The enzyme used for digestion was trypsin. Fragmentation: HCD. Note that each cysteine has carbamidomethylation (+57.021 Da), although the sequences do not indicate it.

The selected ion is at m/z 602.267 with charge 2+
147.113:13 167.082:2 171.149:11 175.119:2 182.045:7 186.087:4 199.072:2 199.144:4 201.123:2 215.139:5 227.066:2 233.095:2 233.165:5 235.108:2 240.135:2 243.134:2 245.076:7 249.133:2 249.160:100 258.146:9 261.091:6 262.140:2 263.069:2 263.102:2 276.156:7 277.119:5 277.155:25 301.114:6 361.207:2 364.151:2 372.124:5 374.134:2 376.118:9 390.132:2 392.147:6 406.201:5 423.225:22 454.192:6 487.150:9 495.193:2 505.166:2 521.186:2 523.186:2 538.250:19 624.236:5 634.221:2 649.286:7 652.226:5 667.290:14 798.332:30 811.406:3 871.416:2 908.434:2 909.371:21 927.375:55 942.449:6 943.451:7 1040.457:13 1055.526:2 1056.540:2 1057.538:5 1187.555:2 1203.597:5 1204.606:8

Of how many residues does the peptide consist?
It contains 9 residues.

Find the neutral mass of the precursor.
Neutral mass: 1202.519 Da; formula: (m/z − 1.00728) × 2.

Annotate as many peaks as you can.
147.113 [y1 +K], 276.156 [y2 +E], 423.225 [y3 +F], 538.250 [y4 +D], 667.290 [y5 +E], 798.332 [y6 +M], 927.375 [y7 +E], 1040.457 [y8 +L], 277.155 [b2 +YL], 406.201 [b3 +E], 258.146 [y2-H2O], 649.286 [y5-H2O], 909.371 [y7-H2O], 249.160 [a2], 215.139 [internal-LE-CO], 227.066 [internal-ED-H2O], 233.095 [internal-EM-CO], 235.108 [internal-DF-CO], 243.134 [internal-LE], 245.076 [internal-ED], 261.091 [internal-EM], 263.102 [internal-DF], 277.119 [internal-FE], 372.124 [internal-EME-H2O], 374.134 [internal-EDF-H2O], 376.118 [internal-MED], 390.132 [internal-EME], 392.147 [internal-EDF], 521.186 [internal-EDFE], 523.186 [internal-MEDF]

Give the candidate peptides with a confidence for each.
YLEMEDFEK (confidence 99%)

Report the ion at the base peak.
Identity of m/z 249.160: a2 - the first 2 residues (YL), charge 1+, minus CO.

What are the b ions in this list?
b2 and b3.